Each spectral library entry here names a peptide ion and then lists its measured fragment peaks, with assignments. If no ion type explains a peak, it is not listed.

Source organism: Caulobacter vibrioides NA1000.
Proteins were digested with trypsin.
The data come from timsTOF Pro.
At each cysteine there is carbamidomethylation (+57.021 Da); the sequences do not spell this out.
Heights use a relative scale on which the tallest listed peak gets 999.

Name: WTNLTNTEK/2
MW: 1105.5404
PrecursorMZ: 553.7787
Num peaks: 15
258.143 54 y2-H2O
288.134 63 b2
377.202 46 y3
385.152 55 b3-NH3
473.234 77 y4-H2O
491.246 233 y4
544.766 208 p-H2O^2+
574.286 47 y5-H2O
592.293 504 y5
687.361 86 y6-H2O
705.379 237 y6
819.421 999 y7
920.466 562 y8
942.429 70 b8-H2O
960.438 61 b8
Confidence: 99%

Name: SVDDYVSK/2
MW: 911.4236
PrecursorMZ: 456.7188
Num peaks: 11
234.143 40 y2
315.198 33 y3-H2O
330.127 25 VDD internal
333.211 54 y3
394.125 273 DDY internal
465.192 38 DYVS internal
580.226 33 b5
611.300 147 y5
708.315 32 y6-H2O
726.328 999 y6
825.395 45 y7
Confidence: 99%

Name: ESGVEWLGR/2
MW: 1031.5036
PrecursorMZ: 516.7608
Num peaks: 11
232.139 98 y2
345.224 390 y3
355.161 123 b4-H2O
443.726 65 y8-NH3^2+
484.201 300 b5-H2O
531.302 911 y4
642.334 216 y5-H2O
660.346 999 y5
759.409 129 y6
816.435 220 y7
903.470 139 y8
Confidence: 99%

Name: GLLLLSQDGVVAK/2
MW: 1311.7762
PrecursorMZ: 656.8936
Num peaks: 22
284.196 299 b3
317.220 71 y3
397.281 377 b4
458.764 50 y9^2+
473.310 73 y5
482.370 97 a5
506.292 54 y10-H2O^2+
510.371 54 b5
562.831 29 y11-H2O^2+
579.384 28 b6-H2O
588.335 117 y6
597.390 38 b6
648.388 51 p-NH3^2+
699.366 81 y7-NH3
716.388 71 y7
803.425 999 y8
898.495 58 y9-H2O
916.509 496 y9
1011.577 37 y10-H2O
1029.596 312 y10
1095.643 27 b11
1142.674 104 y11
Confidence: 99%